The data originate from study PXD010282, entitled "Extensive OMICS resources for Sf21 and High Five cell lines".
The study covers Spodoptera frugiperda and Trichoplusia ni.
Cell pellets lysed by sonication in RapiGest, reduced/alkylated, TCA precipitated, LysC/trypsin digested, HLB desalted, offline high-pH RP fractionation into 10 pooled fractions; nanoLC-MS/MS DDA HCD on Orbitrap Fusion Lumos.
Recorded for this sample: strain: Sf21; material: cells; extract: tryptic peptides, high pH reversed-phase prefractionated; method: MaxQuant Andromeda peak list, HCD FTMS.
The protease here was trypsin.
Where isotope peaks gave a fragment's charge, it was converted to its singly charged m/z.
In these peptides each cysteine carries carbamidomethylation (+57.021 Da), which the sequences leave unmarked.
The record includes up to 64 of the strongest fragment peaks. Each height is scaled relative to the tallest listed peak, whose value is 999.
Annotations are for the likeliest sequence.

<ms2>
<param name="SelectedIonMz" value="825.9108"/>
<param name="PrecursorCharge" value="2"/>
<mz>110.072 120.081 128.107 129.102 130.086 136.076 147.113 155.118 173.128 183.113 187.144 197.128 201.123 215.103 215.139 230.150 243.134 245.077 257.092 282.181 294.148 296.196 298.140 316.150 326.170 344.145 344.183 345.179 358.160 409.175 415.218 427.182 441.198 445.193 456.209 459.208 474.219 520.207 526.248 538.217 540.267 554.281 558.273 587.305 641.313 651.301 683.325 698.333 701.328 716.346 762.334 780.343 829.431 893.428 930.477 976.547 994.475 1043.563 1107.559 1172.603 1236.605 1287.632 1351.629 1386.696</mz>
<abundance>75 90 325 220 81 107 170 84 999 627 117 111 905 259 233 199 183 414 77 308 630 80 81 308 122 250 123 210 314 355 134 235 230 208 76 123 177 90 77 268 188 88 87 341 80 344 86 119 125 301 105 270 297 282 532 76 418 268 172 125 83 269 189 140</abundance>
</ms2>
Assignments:
| m/z | ion |
|---|---|
| 147.113 | y1 +K |
| 294.148 | y2 +M(ox) |
| 409.175 | y3 +D |
| 538.217 | y4 +E |
| 651.301 | y5 +L |
| 780.343 | y6 +E |
| 893.428 | y7 +L |
| 994.475 | y8 +T |
| 1107.559 | y9 +L |
| 554.281 | y9(2+) |
| 1236.605 | y10 +E |
| 1351.629 | y11 +D |
| 201.123 | b2 +VT |
| 415.218 | b4 +VD |
| 129.102 | y1-H2O |
| 130.086 | y1-NH3 |
| 230.150 | y2-CH4SO |
| 345.179 | y3-CH4SO |
| 474.219 | y4-CH4SO |
| 520.207 | y4-H2O |
| 587.305 | y5-CH4SO |
| 716.346 | y6-CH4SO |
| 762.334 | y6-H2O |
| 829.431 | y7-CH4SO |
| 930.477 | y8-CH4SO |
| 1043.563 | y9-CH4SO |
| 1172.603 | y10-CH4SO |
| 1287.632 | y11-CH4SO |
| 1386.696 | y12-CH4SO |
| 183.113 | b2-H2O |
| 282.181 | b3-H2O |
| 526.248 | b5-H2O |
| 173.128 | a2 |
| 187.144 | LT-CO internal |
| 197.128 | LT-H2O internal |
| 215.103 | VD internal |
| 215.139 | LT internal |
| 243.134 | EL internal |
| 245.077 | DE internal |
| 298.140 | TVD-H2O internal |
| 316.150 | TVD internal |
| 326.170 | ELT-H2O internal |
| 344.145 | VDE internal |
| 344.183 | ELT internal |
| 358.160 | DEL internal |
| 445.193 | TVDE internal |
| 459.208 | DELT internal |
Best hit: VTVDELTLELEDM(ox)K (prob. 0.50); VTVDEITLELEDM(ox)K (prob. 0.50)
These differ only by I and L, which have the same mass.
Neutral mass: 1649.807 Da